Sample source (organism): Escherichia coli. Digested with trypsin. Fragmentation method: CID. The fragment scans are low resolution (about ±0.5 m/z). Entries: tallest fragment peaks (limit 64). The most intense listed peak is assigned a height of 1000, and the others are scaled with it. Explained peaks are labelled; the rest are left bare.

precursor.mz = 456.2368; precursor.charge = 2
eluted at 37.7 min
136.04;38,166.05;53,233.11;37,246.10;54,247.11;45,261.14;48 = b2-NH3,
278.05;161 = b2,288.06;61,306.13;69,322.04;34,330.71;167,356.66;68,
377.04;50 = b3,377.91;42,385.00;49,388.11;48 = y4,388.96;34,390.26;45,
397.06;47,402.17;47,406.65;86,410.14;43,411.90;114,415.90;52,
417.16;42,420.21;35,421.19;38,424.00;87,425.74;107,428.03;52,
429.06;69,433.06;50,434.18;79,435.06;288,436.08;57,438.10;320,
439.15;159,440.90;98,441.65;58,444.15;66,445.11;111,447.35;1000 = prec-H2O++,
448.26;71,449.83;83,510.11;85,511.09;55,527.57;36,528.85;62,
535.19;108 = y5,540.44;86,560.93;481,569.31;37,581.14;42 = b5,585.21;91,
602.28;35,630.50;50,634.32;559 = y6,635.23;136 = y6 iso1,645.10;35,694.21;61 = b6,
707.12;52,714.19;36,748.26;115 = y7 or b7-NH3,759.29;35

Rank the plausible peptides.
YNVM(ox)GLAK (99%)

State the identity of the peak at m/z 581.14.
That's b5 at m/z 581.14, in other words the first 5 residues (YNVMG), charge 1+.

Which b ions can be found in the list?
b2, b3, b5 and b6.